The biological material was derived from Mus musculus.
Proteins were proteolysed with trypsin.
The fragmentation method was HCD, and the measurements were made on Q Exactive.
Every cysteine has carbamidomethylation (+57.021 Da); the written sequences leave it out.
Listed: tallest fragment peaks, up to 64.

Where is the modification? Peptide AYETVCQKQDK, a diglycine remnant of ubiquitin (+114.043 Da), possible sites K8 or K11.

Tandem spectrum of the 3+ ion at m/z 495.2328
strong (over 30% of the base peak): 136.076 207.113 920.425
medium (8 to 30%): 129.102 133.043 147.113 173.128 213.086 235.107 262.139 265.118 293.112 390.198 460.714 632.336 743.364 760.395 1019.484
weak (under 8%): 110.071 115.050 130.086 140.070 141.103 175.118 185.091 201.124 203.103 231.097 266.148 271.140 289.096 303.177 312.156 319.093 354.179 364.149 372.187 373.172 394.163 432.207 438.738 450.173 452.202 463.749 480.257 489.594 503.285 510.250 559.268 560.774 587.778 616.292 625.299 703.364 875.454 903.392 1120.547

A modification at K8 accounts for y1 at 147.113, y2 at 262.139 and y3 at 390.198, whereas one at K11 does not. With the modification at K8, the peptide reads AYETVCQK[GG]QDK.

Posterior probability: 0.99
Peak annotations:
y1-H2O 129.102
y1-NH3 130.086
immonium C(cam) 133.043
immonium Y 136.076
y1 147.113
int. TV-CO 173.128
int. TV 201.124
int. ET-CO 203.103
a2 207.113
int. ET-H2O 213.086
int. ET 231.097
b2 235.107
y2 262.139
int. YE-CO 265.118
int. CQ 289.096
int. YE 293.112
b3 364.149
y3-H2O 372.187
y3-NH3 373.172
y3 390.198
int. YET 394.163
y6-NH3 2+ 452.202
y6 2+ 460.714
y7 2+ 510.250
y8 2+ 560.774
y9-H2O 2+ 616.292
y9 2+ 625.299
y4 632.336
y5-NH3 743.364
y5 760.395
y6-NH3 903.392
y6 920.425
y7 1019.484
y8 1120.547